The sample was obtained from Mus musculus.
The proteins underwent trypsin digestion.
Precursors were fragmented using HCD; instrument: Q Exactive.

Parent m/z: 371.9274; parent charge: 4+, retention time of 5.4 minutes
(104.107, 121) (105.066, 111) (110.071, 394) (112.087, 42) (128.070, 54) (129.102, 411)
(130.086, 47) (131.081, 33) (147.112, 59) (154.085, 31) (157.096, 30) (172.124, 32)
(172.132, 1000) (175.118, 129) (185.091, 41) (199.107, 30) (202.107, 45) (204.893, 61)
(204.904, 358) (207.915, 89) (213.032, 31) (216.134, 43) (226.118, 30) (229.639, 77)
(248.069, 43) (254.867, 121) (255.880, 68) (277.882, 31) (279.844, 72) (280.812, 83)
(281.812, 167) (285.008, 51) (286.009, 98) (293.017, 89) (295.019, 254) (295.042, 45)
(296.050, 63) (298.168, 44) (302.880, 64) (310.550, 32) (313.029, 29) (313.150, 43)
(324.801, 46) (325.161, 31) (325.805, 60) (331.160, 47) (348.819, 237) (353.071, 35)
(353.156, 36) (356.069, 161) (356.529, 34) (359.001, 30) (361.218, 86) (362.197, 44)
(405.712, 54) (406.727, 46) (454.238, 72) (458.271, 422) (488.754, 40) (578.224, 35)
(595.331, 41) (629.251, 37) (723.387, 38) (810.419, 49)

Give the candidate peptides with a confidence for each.
SC(+57.02)SKDPSGAHPSVR
Chance of being right: 99%

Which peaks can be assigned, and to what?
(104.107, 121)[?] (105.066, 111)[?] (110.071, 394)[Imm-H] (112.087, 42)[Imm-R-17] (128.070, 54)[?] (129.102, 411)[?]
(130.086, 47)[?] (131.081, 33)[?] (147.112, 59)[?] (154.085, 31)[?] (157.096, 30)[?] (172.124, 32)[?]
(172.132, 1000)[?] (175.118, 129)[y1] (185.091, 41)[?] (199.107, 30)[?] (202.107, 45)[?] (204.893, 61)[?]
(204.904, 358)[?] (207.915, 89)[?] (213.032, 31)[?] (216.134, 43)[?] (226.118, 30)[?] (229.639, 77)[y4^2]
(248.069, 43)[b2] (254.867, 121)[?] (255.880, 68)[?] (277.882, 31)[?] (279.844, 72)[?] (280.812, 83)[?]
(281.812, 167)[?] (285.008, 51)[?] (286.009, 98)[?] (293.017, 89)[?] (295.019, 254)[?] (295.042, 45)[?]
(296.050, 63)[?] (298.168, 44)[y5^2] (302.880, 64)[?] (310.550, 32)[?] (313.029, 29)[?] (313.150, 43)[internal PSGA]
(324.801, 46)[?] (325.161, 31)[?] (325.805, 60)[?] (331.160, 47)[internal SKD] (348.819, 237)[?] (353.071, 35)[?]
(353.156, 36)[internal SGAH] (356.069, 161)[?] (356.529, 34)[?] (359.001, 30)[?] (361.218, 86)[y3] (362.197, 44)[y7^2]
(405.712, 54)[y8^2] (406.727, 46)[?] (454.238, 72)[y9^2] (458.271, 422)[y4] (488.754, 40)[?] (578.224, 35)[b5]
(595.331, 41)[y5] (629.251, 37)[?] (723.387, 38)[y7] (810.419, 49)[y8]

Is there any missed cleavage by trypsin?
The chain stayed uncut after K4, which makes 1.

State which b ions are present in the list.
b2 and b5.